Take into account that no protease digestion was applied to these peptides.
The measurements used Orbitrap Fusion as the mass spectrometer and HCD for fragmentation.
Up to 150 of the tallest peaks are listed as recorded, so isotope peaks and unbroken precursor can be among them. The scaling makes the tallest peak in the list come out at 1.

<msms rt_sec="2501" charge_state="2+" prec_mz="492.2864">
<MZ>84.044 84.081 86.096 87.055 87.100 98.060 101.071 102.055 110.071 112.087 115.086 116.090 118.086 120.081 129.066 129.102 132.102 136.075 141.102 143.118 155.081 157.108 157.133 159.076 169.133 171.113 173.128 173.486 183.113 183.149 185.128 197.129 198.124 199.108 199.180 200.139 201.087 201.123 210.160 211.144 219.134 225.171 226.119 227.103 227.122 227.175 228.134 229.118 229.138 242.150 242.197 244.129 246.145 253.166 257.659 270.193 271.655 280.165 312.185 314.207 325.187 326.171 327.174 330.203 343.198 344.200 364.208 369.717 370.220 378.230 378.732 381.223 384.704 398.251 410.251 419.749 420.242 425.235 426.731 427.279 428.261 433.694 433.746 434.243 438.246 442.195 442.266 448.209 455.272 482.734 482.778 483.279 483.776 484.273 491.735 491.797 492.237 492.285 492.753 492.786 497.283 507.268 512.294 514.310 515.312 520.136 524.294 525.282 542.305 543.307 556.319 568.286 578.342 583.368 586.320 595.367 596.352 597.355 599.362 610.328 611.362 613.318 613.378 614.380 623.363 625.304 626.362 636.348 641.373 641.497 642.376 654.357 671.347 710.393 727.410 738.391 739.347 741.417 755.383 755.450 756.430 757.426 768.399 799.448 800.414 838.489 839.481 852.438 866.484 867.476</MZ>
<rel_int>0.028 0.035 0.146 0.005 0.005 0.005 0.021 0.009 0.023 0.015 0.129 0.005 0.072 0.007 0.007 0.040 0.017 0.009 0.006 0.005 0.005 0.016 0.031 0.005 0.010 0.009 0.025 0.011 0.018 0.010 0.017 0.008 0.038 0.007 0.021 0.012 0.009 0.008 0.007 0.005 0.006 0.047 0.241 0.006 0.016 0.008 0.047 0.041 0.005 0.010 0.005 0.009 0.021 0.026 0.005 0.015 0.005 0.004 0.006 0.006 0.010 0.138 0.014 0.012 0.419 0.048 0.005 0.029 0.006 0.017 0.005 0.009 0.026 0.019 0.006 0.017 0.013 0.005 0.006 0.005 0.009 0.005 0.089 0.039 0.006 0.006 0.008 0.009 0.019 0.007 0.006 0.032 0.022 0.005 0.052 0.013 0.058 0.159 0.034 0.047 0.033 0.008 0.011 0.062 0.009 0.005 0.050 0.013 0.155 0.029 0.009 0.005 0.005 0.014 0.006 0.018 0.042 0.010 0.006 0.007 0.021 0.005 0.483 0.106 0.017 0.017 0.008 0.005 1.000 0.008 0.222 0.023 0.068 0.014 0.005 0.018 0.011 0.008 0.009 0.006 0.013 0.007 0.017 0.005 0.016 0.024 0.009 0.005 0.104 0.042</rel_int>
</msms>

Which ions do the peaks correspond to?
y(1)+ +V 118.086; y(2)+ +Q 246.145; y(3)+ +P 343.198; y(4)+ +V 442.266; y(6)+ +GS 586.320; b(2)+ +RL 270.193; b(3)+ +Q 398.251; b(4)+ +G 455.272; b(5)+ +S 542.305; b(5)++ 271.655; b(6)+ +V 641.373; b(7)++ +P 369.717; b(8)+ +Q 866.484; b(8)++ 433.746; y(2)-H2O+ 228.134; y(2)-NH3+ 229.118; y(3)-H2O+ 325.187; y(3)-NH3+ 326.171; y(4)-NH3+ 425.235; b(2)-NH3+ 253.166; b(3)-NH3+ 381.223; b(4)-NH3+ 438.246; b(4)-H2O++ 219.134; b(5)-H2O+ 524.294; b(5)-NH3+ 525.282; b(6)-H2O+ 623.363; b(6)-H2O++ 312.185; a(2)+ 242.197; a(4)+ 427.279; a(5)+ 514.310; a(6)+ 613.378; a(8)+ 838.489; prec-H2O++ 483.279; prec++ 492.285; int(VP-CO) 169.133; int(VP) 197.129; int(PQ-CO) 198.124; int(PQ) 226.119; int(LQ) 242.150; int(GSV) 244.129; Q-NH3 immonium 84.044; L/I immonium 86.096; Q immonium 101.071; R-NH3 immonium 112.087; L/I immonium isotope 87.100; int(PQ) isotope 227.122; y(2)-H2O+ isotope 229.138; y(3)-NH3+ isotope 327.174; y(3)+ isotope 344.200; b(7)++ isotope 370.220; b(8)++ isotope 434.243; prec-H2O++ isotope 483.776; prec-H2O++ 2nd isotope 484.273; prec++ isotope 492.786; a(5)+ isotope 515.312; b(5)+ isotope 543.307; a(6)+ isotope 614.380; b(6)+ isotope 642.376

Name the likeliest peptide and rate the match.
RLQGSVPQV
Certainty: confident, 99%

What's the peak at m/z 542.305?
The ion b(5)+ accounts for m/z 542.305: the first 5 residues (RLQGS), charge 1+.

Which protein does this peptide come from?
Zinc finger protein 197 (ZNF197, O14709), residues 286 to 294.